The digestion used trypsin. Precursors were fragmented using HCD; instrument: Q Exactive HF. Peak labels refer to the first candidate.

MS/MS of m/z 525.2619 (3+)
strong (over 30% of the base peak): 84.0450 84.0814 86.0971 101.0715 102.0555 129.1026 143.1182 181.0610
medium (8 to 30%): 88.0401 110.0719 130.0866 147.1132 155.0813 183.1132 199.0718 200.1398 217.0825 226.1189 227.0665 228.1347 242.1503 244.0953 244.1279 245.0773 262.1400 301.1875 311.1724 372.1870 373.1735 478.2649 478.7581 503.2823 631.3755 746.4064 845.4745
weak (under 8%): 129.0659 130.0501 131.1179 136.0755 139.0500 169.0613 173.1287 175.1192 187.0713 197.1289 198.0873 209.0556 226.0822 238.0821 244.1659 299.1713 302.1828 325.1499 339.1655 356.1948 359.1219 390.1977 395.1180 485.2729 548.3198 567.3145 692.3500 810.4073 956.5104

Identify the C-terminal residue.
Residue: lysine (K).

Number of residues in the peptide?
The peptide is 14 residues long.

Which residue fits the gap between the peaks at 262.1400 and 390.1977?
Subtraction gives 128.0577, which matches the residue mass of glutamine (Q) (128.0586).

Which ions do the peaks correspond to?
[(147.11, "y1 +K"), (262.14, "y2 +D"), (390.20, "y3 +Q"), (503.28, "y4 +L"), (631.38, "y5 +K"), (746.41, "y6 +D"), (845.47, "y7 +V"), (245.08, "b2 +ED"), (129.10, "y1-H2O"), (130.09, "y1-NH3"), (244.13, "y2-H2O"), (372.19, "y3-H2O"), (373.17, "y3-NH3"), (485.27, "y4-H2O"), (956.51, "y8-NH3"), (478.26, "y8-H2O²⁺"), (478.76, "y8-NH3²⁺"), (227.07, "b2-H2O"), (102.06, "a1"), (217.08, "a2"), (169.06, "EG-H2O internal"), (187.07, "EG internal"), (200.14, "QV-CO internal"), (228.13, "QV internal"), (242.15, "IQ internal"), (244.10, "QD internal"), (299.17, "GIQ internal"), (356.19, "GGIQ internal"), (359.12, "DEGG internal"), (84.05, "E-H2O immonium"), (84.08, "K-NH3 immonium"), (86.10, "L/I immonium"), (88.04, "D immonium"), (101.07, "Q immonium")]

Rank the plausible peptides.
EDEGGIQVDKLQDK (prob. 0.99)

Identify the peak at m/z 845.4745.
The signal at m/z 845.4745 is annotated y7: the last 7 residues (VDKLQDK), charge 1+.

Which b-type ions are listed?
b2.

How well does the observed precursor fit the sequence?
Computed m/z 525.2617, giving +0.5 ppm error.

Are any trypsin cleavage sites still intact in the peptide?
The chain stayed uncut after K10, which makes 1.